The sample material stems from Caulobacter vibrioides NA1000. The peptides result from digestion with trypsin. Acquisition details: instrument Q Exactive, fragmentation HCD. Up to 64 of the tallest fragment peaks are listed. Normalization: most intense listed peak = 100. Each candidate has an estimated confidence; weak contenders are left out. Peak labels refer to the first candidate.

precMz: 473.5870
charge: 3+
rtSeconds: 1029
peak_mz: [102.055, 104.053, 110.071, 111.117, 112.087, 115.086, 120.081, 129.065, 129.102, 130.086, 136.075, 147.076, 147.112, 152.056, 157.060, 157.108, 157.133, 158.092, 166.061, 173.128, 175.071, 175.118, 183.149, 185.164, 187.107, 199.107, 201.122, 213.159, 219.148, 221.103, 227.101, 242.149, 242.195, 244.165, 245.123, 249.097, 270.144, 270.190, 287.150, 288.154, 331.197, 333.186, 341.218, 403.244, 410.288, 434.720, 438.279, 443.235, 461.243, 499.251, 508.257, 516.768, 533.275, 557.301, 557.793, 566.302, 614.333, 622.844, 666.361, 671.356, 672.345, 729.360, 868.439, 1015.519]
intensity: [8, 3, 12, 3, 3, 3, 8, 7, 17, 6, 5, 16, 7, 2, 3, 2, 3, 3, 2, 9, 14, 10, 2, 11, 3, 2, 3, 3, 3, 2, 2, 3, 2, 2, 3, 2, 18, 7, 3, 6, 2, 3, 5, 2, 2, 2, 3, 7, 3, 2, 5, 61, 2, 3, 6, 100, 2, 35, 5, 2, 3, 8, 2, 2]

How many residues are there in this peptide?
The peptide is 14 residues long.

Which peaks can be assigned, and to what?
y1 175.118, y3 333.186, y5 461.243, y7 672.345, y8 729.360, y9^2 443.235, y10^2 516.768, y11^2 566.302, y12^2 622.844, y13^2 666.361, b2 175.071, b3 288.154, b10 1015.519, y1-18 157.108, y1-17 158.092, y2-17 245.123, y9-17 868.439, y9-17^2 434.720, y10-17^2 508.257, y11-18^2 557.301, y11-17^2 557.793, y12-17^2 614.333, b2-18 157.060, b3-18 270.144, a2 147.076, GA internal 129.065, SI-28 internal 173.128, IV-28 internal 185.164, SI internal 201.122, IV internal 213.159, VFR internal 403.244, immonium R-17 112.087, immonium F 120.081

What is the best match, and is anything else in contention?
SSIVFRGPNGAASR
Match probability: 0.99

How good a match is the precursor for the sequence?
m/z calculated: 473.5881. Resulting error: -2.4 ppm.

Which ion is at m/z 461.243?
m/z 461.243, ion y5, the last 5 residues (GAASR), charge 1+.